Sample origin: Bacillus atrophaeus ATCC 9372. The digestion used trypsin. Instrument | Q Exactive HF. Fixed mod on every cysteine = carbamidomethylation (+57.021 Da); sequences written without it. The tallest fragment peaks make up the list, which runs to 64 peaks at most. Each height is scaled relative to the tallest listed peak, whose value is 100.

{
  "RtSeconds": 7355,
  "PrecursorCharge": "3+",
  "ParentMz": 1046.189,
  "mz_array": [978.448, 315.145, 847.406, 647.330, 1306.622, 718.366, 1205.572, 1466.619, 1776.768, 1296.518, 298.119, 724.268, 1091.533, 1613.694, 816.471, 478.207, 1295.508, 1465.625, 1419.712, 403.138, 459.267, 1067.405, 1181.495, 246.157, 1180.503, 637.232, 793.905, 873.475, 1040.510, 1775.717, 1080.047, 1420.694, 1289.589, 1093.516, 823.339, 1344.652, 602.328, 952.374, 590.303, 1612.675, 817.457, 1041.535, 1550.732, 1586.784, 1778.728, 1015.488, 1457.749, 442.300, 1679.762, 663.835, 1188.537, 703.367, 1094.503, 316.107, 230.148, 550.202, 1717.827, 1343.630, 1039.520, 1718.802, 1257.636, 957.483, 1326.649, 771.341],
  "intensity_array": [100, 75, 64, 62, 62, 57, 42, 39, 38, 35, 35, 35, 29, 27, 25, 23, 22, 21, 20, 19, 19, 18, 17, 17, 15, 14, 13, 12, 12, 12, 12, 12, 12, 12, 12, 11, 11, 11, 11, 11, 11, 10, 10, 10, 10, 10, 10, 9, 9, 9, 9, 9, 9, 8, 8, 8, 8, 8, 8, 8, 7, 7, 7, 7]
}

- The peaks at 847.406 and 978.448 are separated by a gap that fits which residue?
  They sit 131.042 apart, and that matches methionine (M) (residue mass 131.040).

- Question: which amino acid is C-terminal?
  Arginine, symbol R.

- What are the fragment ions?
  978.448: y9 | 847.406: y8 | 647.330: y6 | 1306.622: y12 | 718.366: y7 | 1205.572: y11 | 1091.533: y10 | 816.471: b7 | 1419.712: y13 | 459.267: y4 | 246.157: y2 | 793.905: b15++ | 873.475: b8 | 1040.510: precursor-NH3+++ | 1080.047: b20++ | 1289.589: y12-NH3 | 1344.652: b13 | 602.328: b5 | 590.303: y5 | 1550.732: y14 | 1586.784: b15 | 1457.749: b14 | 442.300: b4 | 1679.762: y15 | 663.835: b13-H2O++ | 1188.537: y11-NH3 | 703.367: b6 | 230.148: b2 | 1717.827: b16 | 1257.636: b12 | 957.483: b18-H2O++ | 1326.649: b13-H2O

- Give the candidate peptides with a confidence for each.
  1) TKIVCTIGPASESIEMLTNLMEAGMNVAR - almost certain
Further peaks fit a co-eluting peptide: WQYFGIDLDEVSSFSCH, charge 2, m/z 1045.45; its peaks: 315.145: b2 | 316.107: y2 | 403.138: y3 | 478.207: b3 | 550.202: y4 | 724.268: y6 | 823.339: y7 | 952.374: y8 | 1067.405: y9 | 1295.508: y11 | 1465.625: y13